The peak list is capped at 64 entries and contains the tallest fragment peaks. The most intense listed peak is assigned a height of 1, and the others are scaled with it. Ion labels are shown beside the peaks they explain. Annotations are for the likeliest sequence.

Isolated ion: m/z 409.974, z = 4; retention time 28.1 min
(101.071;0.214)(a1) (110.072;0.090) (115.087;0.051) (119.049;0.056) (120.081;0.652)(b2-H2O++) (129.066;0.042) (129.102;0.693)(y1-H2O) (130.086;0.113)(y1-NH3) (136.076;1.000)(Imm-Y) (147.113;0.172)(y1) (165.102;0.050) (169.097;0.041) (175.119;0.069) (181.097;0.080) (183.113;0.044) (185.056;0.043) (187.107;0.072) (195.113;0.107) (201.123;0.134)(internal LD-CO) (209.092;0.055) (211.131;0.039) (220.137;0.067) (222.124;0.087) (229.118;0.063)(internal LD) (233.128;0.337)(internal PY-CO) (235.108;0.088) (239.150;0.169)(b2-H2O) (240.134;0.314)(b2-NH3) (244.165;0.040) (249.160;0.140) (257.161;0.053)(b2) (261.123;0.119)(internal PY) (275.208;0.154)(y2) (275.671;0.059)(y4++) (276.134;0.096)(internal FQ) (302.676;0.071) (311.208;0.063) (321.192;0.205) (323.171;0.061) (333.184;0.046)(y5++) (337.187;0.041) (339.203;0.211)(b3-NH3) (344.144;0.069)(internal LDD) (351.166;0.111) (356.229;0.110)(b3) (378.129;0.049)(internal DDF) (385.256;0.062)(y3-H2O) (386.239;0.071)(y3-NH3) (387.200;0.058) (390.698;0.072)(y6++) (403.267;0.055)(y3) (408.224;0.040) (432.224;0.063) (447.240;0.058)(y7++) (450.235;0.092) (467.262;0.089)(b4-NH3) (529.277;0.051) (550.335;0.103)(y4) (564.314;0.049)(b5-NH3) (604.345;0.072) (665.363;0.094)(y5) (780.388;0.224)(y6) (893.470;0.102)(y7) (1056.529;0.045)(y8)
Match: QKVQPYLDDFQKK
Estimated confidence: 0.99
Molecular formula: C75H117N19O22; Monoisotopic mass: 1635.8621 Da; Share of listed intensity explained: 73%; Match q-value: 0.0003; Source protein: Apolipoprotein A-I (APOA1, A0A9L0RR06); Protein positions: 118-130; Measured neutral mass: 1635.867 Da; Residues whose order the peaks leave open: Q1-K2, Q4-P5

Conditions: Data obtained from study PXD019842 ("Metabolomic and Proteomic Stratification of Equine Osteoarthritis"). organism=Equus caballus. Conditions of this sample: material: synovial fluid; extract: native (no depletion). Digestion protease: trypsin. Mass spectrometer: Q Exactive.